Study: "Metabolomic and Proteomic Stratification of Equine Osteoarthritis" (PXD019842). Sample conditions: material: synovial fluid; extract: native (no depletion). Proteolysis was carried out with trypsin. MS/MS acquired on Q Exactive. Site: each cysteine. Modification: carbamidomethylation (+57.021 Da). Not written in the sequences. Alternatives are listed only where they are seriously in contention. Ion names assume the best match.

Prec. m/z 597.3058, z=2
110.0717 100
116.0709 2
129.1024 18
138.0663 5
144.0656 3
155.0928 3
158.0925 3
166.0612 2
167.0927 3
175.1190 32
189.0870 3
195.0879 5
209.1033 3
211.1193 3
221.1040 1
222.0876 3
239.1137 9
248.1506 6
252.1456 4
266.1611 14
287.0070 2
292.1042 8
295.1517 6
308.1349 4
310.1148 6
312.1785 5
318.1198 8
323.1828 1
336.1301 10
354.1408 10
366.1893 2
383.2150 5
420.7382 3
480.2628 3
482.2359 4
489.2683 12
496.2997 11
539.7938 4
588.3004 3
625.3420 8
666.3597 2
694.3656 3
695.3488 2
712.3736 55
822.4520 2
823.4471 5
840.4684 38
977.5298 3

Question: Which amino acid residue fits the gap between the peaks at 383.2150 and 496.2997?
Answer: The interval measures 113.0847 and matches leucine or isoleucine (L/I), residue mass 113.0841.

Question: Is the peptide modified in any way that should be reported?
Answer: None to report.

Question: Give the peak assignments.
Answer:
y(1) +R 175.1190
y(2) +H 312.1785
y(3) +A 383.2150
y(4) +I 496.2997
y(5) +E 625.3420
y(6) +S 712.3736
y(7) +K 840.4684
y(7)²⁺ 420.7382
y(8) +H 977.5298
y(8)²⁺ 489.2683
y(9)²⁺ +T 539.7938
b(3) +DTH 354.1408
b(4) +K 482.2359
y(1)-NH3 158.0925
y(2)-NH3 295.1517
y(3)-NH3 366.1893
y(6)-H2O 694.3656
y(6)-NH3 695.3488
y(7)-H2O 822.4520
y(7)-NH3 823.4471
y(8)-H2O²⁺ 480.2628
b(3)-H2O 336.1301
a(2) 189.0870
p-H2O²⁺ 588.3004
int(AH) 209.1033
int(TH-CO) 211.1193
int(TH-H2O) 221.1040
int(TH) 239.1137
int(HK) 266.1611
imm(H) 110.0717

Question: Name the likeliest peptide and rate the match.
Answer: DTHKSEIAHR
Confidence: 0.99
Could also be: none found

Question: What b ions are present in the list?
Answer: b3 and b4.

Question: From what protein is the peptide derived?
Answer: Albumin (ALB, P35747), residues 25 to 34 (shared; other genes: 1).